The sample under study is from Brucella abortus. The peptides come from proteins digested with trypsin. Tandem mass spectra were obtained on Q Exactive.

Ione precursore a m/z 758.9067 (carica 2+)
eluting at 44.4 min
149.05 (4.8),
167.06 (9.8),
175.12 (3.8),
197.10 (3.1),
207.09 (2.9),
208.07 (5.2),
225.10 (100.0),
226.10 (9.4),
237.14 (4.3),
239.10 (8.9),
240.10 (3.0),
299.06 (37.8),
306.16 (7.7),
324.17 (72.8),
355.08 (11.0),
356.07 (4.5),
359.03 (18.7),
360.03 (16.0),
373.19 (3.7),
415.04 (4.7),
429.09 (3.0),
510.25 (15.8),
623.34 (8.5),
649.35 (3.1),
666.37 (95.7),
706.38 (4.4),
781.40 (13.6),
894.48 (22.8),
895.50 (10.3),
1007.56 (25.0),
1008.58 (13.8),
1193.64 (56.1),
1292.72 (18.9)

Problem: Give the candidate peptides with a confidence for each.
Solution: SHVWIIDPVHGTR [99%]

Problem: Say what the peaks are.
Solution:
ion	m/z
y1	175.12
a2	197.10
b2-H2O	207.09
b2	225.10
HV internal	237.14
b3-H2O	306.16
b3	324.17
b4	510.25
b5	623.34
y6-NH3	649.35
y6	666.37
y12-H2O 2+	706.38
y7	781.40
y8	894.48
y9	1007.56
y10	1193.64
y11	1292.72

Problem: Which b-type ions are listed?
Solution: b2, b3, b4 and b5.

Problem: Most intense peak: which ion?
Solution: The peak at m/z 225.10 is assigned to b2, which represents the first 2 residues (SH), charge 1+.